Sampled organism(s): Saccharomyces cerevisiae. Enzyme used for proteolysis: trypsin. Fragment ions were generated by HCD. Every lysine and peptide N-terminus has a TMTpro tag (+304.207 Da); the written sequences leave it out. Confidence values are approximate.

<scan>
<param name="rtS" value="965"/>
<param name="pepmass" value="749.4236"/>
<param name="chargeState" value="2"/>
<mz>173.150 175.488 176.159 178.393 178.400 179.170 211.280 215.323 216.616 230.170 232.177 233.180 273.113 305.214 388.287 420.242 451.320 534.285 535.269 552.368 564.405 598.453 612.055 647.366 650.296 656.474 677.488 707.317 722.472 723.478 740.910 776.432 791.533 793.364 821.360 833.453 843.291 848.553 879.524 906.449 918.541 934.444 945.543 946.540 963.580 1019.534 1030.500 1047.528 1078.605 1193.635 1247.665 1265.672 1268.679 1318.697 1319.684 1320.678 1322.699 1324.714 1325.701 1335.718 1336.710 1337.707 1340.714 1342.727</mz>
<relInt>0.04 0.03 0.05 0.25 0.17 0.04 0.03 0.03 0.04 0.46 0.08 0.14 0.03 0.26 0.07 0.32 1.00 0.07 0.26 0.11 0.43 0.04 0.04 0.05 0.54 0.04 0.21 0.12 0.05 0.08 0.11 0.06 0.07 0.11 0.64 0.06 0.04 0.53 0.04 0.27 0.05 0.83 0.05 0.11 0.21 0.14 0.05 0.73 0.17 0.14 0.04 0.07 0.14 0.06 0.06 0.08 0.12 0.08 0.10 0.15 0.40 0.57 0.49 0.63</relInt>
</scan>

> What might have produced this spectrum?
1) DDDGNLIK: almost certain, 99%

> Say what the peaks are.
[(305.21, "intact tag"), (420.24, "b1"), (451.32, "y1"), (535.27, "b2"), (564.41, "y2"), (650.30, "b3"), (677.49, "y3"), (707.32, "b4"), (740.91, "parent-NH3++"), (791.53, "y4"), (793.36, "a5"), (821.36, "b5"), (848.55, "y5"), (906.45, "a6"), (934.44, "b6"), (963.58, "y6"), (1019.53, "a7"), (1030.50, "b7-NH3"), (1047.53, "b7"), (1078.61, "y7")]

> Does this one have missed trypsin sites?
No missed sites.

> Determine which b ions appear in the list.
b1, b2, b3, b4, b5, b6 and b7.